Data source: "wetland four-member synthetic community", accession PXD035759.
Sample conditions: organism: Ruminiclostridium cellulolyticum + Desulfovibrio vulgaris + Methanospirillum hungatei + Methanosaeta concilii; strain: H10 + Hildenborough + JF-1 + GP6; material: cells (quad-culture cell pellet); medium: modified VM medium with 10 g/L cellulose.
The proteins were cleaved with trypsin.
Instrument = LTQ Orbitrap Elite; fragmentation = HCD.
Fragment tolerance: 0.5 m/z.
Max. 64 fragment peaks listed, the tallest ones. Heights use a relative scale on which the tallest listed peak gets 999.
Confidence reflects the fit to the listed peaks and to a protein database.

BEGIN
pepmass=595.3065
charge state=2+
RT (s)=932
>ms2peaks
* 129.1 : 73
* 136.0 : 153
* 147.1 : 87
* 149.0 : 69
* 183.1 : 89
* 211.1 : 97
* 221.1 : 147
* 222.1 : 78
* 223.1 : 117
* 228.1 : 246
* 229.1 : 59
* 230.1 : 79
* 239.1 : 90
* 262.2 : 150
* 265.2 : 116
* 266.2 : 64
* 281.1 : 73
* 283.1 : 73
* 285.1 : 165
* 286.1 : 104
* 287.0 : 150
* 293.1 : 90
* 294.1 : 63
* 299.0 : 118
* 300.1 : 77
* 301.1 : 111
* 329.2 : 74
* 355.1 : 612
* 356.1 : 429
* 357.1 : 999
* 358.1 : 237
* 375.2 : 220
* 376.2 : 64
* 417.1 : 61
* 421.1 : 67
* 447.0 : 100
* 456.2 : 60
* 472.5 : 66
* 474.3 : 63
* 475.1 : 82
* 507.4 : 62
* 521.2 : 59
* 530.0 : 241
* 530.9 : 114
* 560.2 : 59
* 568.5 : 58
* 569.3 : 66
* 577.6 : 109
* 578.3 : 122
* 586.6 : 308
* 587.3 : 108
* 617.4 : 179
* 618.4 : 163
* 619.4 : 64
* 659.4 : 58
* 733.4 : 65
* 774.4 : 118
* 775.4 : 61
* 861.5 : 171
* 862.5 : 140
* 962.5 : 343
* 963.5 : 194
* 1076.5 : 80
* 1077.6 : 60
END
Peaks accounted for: y1-H2O 129.1, y1 147.1, b2-NH3 211.1, b2 228.1, y2 262.2, b3 329.2, y3 375.2, y3 iso1 376.2, y4-H2O 456.2, y4 474.3, p-H2O^2+ 586.6, y6 659.4, y7 774.4, y7 iso1 775.4, y8 861.5, y9 962.5, y9 iso1 963.5, y10 1076.5, y10 iso1 1077.6
Best match: LNTSDNAVIDK
Conf.: 0.99
Chemical formula: C49H84N14O20; Error: -0.2 ppm; Matched intensity: 28%; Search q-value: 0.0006; Protein: ABC transporter related (Ccel_1191, B8I0H3); Species: Ruminiclostridium cellulolyticum; Observed mass: 1188.598 Da